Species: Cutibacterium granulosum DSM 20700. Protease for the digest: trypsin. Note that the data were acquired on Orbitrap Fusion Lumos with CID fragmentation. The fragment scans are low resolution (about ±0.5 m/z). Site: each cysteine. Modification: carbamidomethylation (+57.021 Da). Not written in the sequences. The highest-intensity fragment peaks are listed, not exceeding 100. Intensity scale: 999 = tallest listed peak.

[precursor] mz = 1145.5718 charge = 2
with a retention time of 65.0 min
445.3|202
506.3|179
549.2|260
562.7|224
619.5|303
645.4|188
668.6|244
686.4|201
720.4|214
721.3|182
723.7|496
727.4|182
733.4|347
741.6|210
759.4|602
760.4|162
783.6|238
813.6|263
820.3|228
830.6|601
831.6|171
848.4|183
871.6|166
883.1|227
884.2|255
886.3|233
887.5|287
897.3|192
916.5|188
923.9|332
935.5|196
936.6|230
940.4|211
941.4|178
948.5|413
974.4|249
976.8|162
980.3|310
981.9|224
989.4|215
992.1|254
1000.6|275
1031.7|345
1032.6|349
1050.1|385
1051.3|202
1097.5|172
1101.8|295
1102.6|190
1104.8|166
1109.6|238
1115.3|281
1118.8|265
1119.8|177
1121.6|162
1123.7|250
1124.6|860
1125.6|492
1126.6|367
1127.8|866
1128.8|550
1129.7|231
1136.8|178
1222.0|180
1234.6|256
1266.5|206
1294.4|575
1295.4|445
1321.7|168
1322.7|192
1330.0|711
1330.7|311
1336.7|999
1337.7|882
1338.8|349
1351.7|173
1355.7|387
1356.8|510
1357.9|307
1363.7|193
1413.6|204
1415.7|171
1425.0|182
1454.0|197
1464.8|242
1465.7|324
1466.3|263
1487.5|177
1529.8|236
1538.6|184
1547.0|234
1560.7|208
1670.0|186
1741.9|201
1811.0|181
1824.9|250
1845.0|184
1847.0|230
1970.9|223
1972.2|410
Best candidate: VVIFGAGSGM(ox)PYFSTDTVAAQR (probable, 90%)
Modified residues: oxidation on M10 | Backbone bonds with an ion: 6 of 21 | Protein: Uridylate kinase (pyrH, U1FFM1) | Protein positions: 126-147 | Organism: Cutibacterium granulosum | Neutral mass: 2289.129 Da | Order not shown by the fragments: V1-F4, G5-M10, Y12-F13, S14-D16, T17-V18, A19-R22
Explained peaks: y9 = 948.5; y12 = 1355.7; b11 = 1032.6; y4 = 445.3; b10 = 935.5; y18++ = 916.5; y6 = 645.4; prec-H2O++ = 1136.8